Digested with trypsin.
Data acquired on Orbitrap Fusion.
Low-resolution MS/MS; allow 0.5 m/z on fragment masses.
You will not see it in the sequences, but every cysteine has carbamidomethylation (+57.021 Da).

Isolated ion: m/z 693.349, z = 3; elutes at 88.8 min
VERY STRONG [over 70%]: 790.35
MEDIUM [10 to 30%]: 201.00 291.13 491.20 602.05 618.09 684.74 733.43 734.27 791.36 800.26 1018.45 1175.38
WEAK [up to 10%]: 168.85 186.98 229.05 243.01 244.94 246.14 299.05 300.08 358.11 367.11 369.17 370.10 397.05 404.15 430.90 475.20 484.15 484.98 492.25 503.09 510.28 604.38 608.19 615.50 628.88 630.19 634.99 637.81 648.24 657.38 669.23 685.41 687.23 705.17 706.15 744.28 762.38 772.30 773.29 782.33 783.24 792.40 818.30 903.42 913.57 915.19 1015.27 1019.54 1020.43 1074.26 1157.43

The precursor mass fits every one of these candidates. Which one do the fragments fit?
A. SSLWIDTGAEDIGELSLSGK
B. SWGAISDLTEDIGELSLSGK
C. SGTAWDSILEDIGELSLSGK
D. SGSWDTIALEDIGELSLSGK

C (SGTAWDSILEDIGELSLSGK).

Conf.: almost certain
Peak annotations: 291.13 = y3, 404.15 = y4, 491.20 = y5, 604.38 = y6, 733.43 = y7, 367.11 = y7^2, 790.35 = y8, 903.42 = y9, 1018.45 = y10, 503.09 = b5, 618.09 = b6, 705.17 = b7, 818.30 = b8, 1175.38 = b11, 186.98 = y2-NH3, 772.30 = y8-H2O, 299.05 = b4-H2O, 300.08 = b4-NH3, 800.26 = b8-H2O, 1157.43 = b11-H2O, 492.25 = y5+i, 791.36 = y8+i, 1019.54 = y10+i